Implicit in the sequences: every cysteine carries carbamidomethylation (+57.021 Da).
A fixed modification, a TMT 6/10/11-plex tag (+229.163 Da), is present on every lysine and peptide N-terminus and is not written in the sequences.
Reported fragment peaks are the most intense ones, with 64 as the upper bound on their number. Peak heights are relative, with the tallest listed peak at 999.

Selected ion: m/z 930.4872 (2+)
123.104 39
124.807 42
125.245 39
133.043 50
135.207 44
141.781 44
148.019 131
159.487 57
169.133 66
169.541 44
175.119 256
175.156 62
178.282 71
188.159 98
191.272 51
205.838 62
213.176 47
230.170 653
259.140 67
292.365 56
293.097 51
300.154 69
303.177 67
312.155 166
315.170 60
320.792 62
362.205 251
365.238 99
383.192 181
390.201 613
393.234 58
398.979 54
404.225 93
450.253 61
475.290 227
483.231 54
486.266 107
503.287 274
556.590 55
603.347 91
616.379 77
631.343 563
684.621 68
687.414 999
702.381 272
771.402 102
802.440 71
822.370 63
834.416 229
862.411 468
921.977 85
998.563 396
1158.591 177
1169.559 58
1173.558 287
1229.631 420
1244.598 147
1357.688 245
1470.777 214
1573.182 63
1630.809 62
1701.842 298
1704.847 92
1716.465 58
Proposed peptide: CIQACPVDAIVGATR (prob. 99%)
Modifications: only the fixed ones; Chemical formula: C75[13C]4H135N22[15N]O24S2; Theoretical neutral mass: 1858.9596 Da; Error: +0.1 ppm; Bond coverage: 11 of 14; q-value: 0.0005; Order not shown by the fragments: P6-V7, G12-T14
Fragment matches:
ion	m/z
y_7+	687.414
whole tag	230.170
b_1+	390.201
b_3+	631.343
b_5+	862.411
y_12+	1229.631
y_10+	998.563
b_8+	1173.558
b_2+	503.287
b_4+	702.381
y_1+	175.119
a_1+	362.205
b_10+	1357.688
a_5+	834.416
a_2+	475.290
y_14+	1470.777
internal PVDA	383.192
y_11+	1158.591
internal PVD	312.155
b_9+	1244.598
y_5-NH3+	486.266
y_4+	404.225
a_3+	603.347
prec-NH3++	921.977
y_6+	616.379
y_8+	802.440
internal DAI	300.154
y_2-NH3+	259.140
imm(C(cam))	133.043

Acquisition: Proteins were digested with trypsin. The peptides were measured on Orbitrap Fusion Lumos.